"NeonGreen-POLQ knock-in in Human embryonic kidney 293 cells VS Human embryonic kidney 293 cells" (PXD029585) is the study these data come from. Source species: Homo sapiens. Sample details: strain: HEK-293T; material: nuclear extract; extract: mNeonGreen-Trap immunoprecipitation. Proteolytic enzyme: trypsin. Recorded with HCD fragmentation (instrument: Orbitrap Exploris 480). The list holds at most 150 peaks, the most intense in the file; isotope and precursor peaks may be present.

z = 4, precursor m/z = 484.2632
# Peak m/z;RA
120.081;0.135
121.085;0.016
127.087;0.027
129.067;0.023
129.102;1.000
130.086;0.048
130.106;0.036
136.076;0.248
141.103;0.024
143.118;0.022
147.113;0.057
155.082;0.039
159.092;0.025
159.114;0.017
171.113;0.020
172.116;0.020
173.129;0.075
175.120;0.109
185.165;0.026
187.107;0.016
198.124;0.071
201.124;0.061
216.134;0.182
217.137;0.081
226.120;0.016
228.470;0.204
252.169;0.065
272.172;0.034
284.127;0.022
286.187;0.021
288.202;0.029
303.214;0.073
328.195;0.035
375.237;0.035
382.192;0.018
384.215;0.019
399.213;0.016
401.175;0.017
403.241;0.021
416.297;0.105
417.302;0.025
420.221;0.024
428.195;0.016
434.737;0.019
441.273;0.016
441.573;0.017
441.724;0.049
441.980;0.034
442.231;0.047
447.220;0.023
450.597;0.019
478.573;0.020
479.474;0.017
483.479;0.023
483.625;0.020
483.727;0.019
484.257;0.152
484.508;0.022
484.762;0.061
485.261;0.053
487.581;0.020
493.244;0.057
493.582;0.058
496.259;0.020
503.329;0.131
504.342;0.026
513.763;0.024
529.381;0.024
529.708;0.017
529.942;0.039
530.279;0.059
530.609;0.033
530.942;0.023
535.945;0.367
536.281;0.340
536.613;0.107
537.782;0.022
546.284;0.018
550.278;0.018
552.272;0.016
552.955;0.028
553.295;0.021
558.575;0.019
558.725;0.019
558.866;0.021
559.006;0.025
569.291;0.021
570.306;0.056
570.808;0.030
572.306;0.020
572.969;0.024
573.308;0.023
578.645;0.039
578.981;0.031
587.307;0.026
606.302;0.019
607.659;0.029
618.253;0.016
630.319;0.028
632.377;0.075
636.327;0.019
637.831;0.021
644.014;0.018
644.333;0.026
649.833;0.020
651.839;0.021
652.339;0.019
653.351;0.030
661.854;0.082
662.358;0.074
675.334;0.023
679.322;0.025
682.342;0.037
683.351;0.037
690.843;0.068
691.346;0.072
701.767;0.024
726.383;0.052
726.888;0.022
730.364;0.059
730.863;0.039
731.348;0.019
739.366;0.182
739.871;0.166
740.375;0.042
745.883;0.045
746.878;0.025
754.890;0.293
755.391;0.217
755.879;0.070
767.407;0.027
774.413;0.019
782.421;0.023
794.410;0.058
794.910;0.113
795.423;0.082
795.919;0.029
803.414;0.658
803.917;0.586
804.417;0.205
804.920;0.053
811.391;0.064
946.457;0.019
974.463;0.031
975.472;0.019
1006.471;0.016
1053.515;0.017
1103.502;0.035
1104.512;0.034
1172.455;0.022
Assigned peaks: 147.113 y1 | 303.214 y2 | 416.297 y3 | 503.329 y4 | 252.169 y4 2+ | 632.377 y5 | 1053.515 y8 | 661.854 y10 2+ | 441.573 y10 3+ | 726.383 y11 2+ | 754.890 y12 2+ | 803.414 y13 2+ | 535.945 y13 3+ | 578.645 y14 3+ | 607.659 y15 3+ | 201.124 b2 | 570.306 b10 2+ | 651.839 b11 2+ | 129.102 y1-H2O | 130.086 y1-NH3 | 286.187 y2-NH3 | 653.351 y10-NH3 2+ | 745.883 y12-H2O 2+ | 794.410 y13-H2O 2+ | 794.910 y13-NH3 2+ | 173.129 a2 | 127.087 int(PG-CO) | 155.082 int(PG) | 198.124 int(SK-H2O) | 216.134 int(SK) | 284.127 int(PGE) | 136.076 imm. Y | 130.106 y1-H2O 13C | 417.302 y3 13C | 536.281 y13 3+ 13C | 536.613 y13 3+ 13C2 | 570.808 b10 2+ 13C | 578.981 y14 3+ 13C | 652.339 b11 2+ 13C | 662.358 y10 2+ 13C | 726.888 y11 2+ 13C | 755.391 y12 2+ 13C | 803.917 y13 2+ 13C | 804.417 y13 2+ 13C2 | 804.920 y13 2+ 13C3
Candidate sequences:
1) LSKPGELREEYESLRK (prob. 99%)
PTMs: none | Monoisotopic mass: 1933.0269 Da | Precursor error: -1.6 ppm | Matched intensity: 61% | Measured neutral mass: 1933.024 Da | Order not shown by the fragments: L7-R8